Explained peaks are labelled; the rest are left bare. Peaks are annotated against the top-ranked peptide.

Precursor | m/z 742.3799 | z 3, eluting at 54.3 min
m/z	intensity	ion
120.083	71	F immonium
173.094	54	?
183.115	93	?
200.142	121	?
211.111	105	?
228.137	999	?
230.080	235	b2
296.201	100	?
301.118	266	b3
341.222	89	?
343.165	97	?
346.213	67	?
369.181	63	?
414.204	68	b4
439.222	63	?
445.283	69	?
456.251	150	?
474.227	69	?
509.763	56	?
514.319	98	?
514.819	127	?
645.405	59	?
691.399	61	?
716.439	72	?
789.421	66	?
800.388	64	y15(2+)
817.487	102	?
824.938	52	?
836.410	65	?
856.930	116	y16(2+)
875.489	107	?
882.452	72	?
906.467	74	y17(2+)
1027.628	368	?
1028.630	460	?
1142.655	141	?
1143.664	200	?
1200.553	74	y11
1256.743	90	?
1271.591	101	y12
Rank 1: DNALVLNTIAGFDEKDSTSSK (0.90)
PTMs: none
Monoisotopic mass: 2224.0859 Da
Share of listed intensity explained: 20%
Backbone bonds with an ion: 7 of 20
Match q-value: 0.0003
Precursor neutral mass: 2224.118 Da
Residues whose order the peaks leave open: D1-N2, N7-I9, G11-K21
Further peaks fit a co-eluting peptide: LNIDPLTATVVAQK/2 at m/z 741.94, with b2 228.137, b3 341.222, y3 346.213, y4 445.283, b4 456.251, y6 645.405, y7 716.439, y8 817.487, y10 1027.628, y11 1142.655

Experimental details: Recorded for this sample: material: bacterial cells; medium: meat simulation medium; time: exponential growth phase. The digesting enzyme was trypsin. The instrument was Q Exactive HF-X, and the fragmentation method was HCD.